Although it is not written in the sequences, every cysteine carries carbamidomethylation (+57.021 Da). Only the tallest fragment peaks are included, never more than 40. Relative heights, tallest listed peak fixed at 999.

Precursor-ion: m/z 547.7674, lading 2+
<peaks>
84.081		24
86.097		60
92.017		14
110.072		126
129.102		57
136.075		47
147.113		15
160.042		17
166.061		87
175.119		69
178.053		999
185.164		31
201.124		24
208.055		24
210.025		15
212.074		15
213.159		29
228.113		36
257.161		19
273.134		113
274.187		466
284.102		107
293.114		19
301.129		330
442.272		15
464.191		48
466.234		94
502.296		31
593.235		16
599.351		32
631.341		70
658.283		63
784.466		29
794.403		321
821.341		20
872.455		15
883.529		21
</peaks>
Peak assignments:
m/z 86.097: imm L/I
m/z 110.072: imm H
m/z 136.075: imm Y
m/z 175.119: y1
m/z 257.161: y2-NH3
m/z 273.134: a2
m/z 274.187: y2
m/z 293.114: internal YE
m/z 301.129: b2
m/z 464.191: b3
m/z 466.234: y7++
m/z 502.296: y4
m/z 593.235: b4
m/z 631.341: y5
m/z 794.403: y6
m/z 821.341: b6
Match: YHYEIDVR (prob. 0.99)
Mods: none | Chemical formula: C50H71N13O15 | Calculated mass: 1093.5193 Da | Intensity explained: 53% | Cleavages seen: 6 of 7 | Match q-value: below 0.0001 | Source protein: Protein translocase subunit SecA (secA, A0A9R0UD92) | Precursor neutral mass: 1093.520 Da

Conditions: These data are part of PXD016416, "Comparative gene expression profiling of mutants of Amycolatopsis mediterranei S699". Sample source (organism): Amycolatopsis mediterranei S699. Recorded for this sample: material: cells. Proteolysis: trypsin. The mass spectrometer used for acquisition was Q Exactive.